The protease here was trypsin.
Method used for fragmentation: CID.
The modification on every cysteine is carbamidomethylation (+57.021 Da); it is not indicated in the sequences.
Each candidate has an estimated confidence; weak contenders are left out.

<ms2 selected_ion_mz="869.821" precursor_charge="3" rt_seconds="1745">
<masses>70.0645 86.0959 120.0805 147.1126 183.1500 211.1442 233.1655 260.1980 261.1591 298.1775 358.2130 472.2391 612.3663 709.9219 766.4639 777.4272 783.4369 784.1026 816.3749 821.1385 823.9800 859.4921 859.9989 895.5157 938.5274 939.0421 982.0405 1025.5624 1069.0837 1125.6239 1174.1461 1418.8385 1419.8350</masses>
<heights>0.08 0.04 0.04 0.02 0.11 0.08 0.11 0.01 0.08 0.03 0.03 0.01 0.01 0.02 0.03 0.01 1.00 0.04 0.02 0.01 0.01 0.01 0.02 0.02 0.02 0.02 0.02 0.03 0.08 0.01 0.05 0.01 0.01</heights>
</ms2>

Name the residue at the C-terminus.
K = lysine.

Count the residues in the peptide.
It contains 25 residues.

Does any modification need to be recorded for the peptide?
No reportable modification.

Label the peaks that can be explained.
  147.1126 y1 +K
  260.1980 y2 +L
  1418.8385 y13
  709.9219 y13^2
  766.4639 y14^2 +I
  823.9800 y15^2 +D
  859.4921 y16^2 +A
  938.5274 y18^2 +SA
  982.0405 y19^2 +S
  1025.5624 y20^2 +S
  1069.0837 y21^2 +S
  1125.6239 y22^2 +I
  1174.1461 y23^2 +P
  261.1591 b2 +FL
  358.2130 b3 +P
  233.1655 a2
  298.1775 PIS internal
  472.2391 PISSS internal
  70.0645 imm(P)
  86.0959 imm(L/I)
  120.0805 imm(F)
  859.9989 y16^2 isotope
  1419.8350 y13 isotope

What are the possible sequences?
FLPISSSSAADIPVHIQIDAITALK (confidence 99%)

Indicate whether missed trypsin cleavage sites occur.
Zero missed sites.

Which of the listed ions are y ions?
y1, y2, y13, y14, y15, y16, y18, y19, y20, y21, y22 and y23.

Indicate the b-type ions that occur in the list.
b2 and b3.